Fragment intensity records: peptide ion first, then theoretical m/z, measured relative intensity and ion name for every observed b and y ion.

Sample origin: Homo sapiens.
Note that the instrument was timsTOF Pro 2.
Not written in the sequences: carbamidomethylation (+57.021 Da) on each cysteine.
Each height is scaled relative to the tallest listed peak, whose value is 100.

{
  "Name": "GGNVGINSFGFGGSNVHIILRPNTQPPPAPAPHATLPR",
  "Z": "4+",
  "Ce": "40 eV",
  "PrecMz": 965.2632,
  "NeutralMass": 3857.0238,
  "m_z": [229.093,328.162,385.183,396.230,480.275,486.303,498.267,557.341,564.320,612.310,612.846,661.372,694.399,699.342,791.452,801.376,846.410,857.918,862.489,881.473,903.432,959.524,959.542,1016.066,1030.579,1049.053,1050.500,1072.608,1107.522,1127.632,1129.150,1164.543,1197.679,1224.685,1247.214,1269.154,1317.680,1321.738,1376.262,1450.252,1506.818,1534.297],
  "relInt": [69.63,69.63,81.84,100.00,51.46,24.05,48.95,35.86,52.34,54.00,24.89,62.89,54.83,42.19,18.98,40.92,45.14,21.94,36.72,23.63,24.48,54.44,44.31,40.92,31.64,39.23,31.64,54.00,36.28,27.00,31.23,14.34,23.21,31.64,42.19,23.63,31.64,21.52,19.41,15.19,12.66,38.40],
  "label": ["b3","b4","b5","y7^2+","y9^2+","y4","b6","y5","y11^2+","b7","y12^2+","y13^2+","y6","b8","y7","b17^2+","b9","b18^2+","y8","y17^2+","b10","y18^2+","y9","y19^2+","y10","b21^2+","b11","y20^2+","b12","y11","y21^2+","b13","y22^2+","y12","y23^2+","b25^2+","b26^2+","y13","y26^2+","b29^2+","y29^2+","b31^2+"]
}

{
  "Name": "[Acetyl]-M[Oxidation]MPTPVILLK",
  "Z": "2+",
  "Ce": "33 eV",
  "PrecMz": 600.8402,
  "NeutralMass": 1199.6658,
  "m_z": [373.281,486.365,682.486,880.587,1011.627],
  "relInt": [71.58,92.14,74.51,100.00,40.19],
  "label": ["y3","y4","y6","y8","y9"]
}

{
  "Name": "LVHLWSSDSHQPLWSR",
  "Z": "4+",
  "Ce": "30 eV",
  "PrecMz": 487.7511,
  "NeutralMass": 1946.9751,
  "m_z": [262.151,350.219,448.230,463.303,561.314,581.786,645.815,649.382,650.307,658.367,786.426,938.473,1025.505],
  "relInt": [34.96,61.33,92.63,30.05,50.29,58.30,55.81,5.52,54.00,100.00,35.57,45.41,43.55],
  "label": ["y2","b3","y3","b4","y4","b10^2+","b11^2+","b5","y11^2+","y5","y6","b8","b9"]
}

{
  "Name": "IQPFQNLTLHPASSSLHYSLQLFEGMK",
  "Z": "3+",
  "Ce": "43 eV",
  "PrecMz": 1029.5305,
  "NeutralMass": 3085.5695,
  "m_z": [335.175,486.271,611.286,863.927,936.492,947.972,1061.539,1118.081,1123.567,1192.647,1376.708,1423.221],
  "relInt": [79.39,36.04,65.43,27.93,55.13,55.86,66.16,72.80,100.00,19.12,69.87,47.07],
  "label": ["y3","b4","y5","y15^2+","b17^2+","y17^2+","b19^2+","b20^2+","y20^2+","b10","b24^2+","y25^2+"]
}

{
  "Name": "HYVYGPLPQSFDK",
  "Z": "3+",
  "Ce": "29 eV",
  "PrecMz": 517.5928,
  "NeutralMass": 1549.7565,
  "m_z": [262.140,301.130,361.179,400.198,409.208,496.240,563.261,620.283,624.299,717.336,721.352,830.420,834.436,931.488],
  "relInt": [80.42,77.64,100.00,76.22,40.55,59.42,36.35,23.07,79.74,62.94,73.44,72.02,65.04,42.65],
  "label": ["y2","b2","y6^2+","b3","y3","y4","b4","b5","y5","b6","y6","b7","y7","y8"]
}

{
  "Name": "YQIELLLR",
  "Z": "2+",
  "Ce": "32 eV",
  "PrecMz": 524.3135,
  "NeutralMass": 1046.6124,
  "m_z": [292.129,401.287,514.371,643.414,756.498,884.556],
  "relInt": [22.46,19.52,14.71,26.73,100.00,9.89],
  "label": ["b2","y3","y4","y5","y6","y7"]
}

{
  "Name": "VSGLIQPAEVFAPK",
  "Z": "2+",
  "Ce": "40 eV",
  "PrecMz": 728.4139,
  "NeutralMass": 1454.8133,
  "m_z": [147.113,357.213,858.472,895.488,986.531,1099.615],
  "relInt": [7.14,55.57,47.61,100.00,54.79,26.98],
  "label": ["y1","b4","y8","b9","y9","y10"]
}